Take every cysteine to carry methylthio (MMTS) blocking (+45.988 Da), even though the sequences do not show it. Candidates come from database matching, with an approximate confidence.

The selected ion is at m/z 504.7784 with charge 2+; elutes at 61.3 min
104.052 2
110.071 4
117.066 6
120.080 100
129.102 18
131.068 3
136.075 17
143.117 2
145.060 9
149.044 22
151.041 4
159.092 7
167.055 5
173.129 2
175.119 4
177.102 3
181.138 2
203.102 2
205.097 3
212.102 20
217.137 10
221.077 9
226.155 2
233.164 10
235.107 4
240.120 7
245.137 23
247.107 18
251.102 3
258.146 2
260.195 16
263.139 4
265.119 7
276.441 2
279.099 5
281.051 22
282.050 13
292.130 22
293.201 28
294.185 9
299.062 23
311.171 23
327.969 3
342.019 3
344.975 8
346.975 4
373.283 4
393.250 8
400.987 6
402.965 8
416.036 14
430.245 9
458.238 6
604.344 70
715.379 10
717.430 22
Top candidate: SGFLPNVFK
P(correct): 0.98
Mods: none | Monoisotopic mass: 1007.5440 Da | Error: -1.8 ppm | Backbone bonds with an ion: 5 of 8 | Residues whose order the peaks leave open: S1-G2, P5-N6, F8-K9
Ions assigned:
294.185	y2
393.250	y3
604.344	y5
717.430	y6
145.060	b2
292.130	b3
715.379	b7
129.102	y1-H2O
117.066	a2
311.171	int(PNV)
458.238	int(PNVF)
120.080	imm. F

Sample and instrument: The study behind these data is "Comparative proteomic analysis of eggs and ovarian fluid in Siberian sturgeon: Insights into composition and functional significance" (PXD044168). Sample source (organism): Acipenser baerii. The enzyme used for digestion was trypsin. Mass spectrometer: Orbitrap Exploris 480.